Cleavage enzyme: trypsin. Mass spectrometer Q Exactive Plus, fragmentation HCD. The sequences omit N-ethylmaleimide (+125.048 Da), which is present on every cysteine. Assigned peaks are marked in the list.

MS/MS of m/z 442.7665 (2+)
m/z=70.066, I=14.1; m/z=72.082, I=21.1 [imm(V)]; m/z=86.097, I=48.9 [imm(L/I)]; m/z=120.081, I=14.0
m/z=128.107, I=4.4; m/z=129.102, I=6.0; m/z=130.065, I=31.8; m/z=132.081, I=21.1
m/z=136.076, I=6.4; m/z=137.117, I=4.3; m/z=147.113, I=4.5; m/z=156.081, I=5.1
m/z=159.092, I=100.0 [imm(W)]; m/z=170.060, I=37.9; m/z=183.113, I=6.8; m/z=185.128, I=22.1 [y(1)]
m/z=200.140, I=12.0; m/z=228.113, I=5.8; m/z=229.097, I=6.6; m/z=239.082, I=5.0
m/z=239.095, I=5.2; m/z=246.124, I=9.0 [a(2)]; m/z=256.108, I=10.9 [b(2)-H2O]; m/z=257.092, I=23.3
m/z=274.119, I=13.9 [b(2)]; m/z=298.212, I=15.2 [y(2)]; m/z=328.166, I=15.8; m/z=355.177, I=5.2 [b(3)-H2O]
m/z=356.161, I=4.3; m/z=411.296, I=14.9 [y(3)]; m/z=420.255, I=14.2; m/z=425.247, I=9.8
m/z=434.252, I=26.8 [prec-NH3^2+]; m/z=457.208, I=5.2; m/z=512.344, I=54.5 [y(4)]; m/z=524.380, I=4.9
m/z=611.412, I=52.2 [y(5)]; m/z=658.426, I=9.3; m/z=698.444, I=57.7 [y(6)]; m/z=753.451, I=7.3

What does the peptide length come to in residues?
Residues: 7.

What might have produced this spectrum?
WSVTLLR(+10)
Probability correct: 99%

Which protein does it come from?
Hyrax (hyx, Q9VHI1), residues 499 to 505.

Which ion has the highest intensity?
For m/z 159.092, the assignment is imm(W): the immonium ion of tryptophan.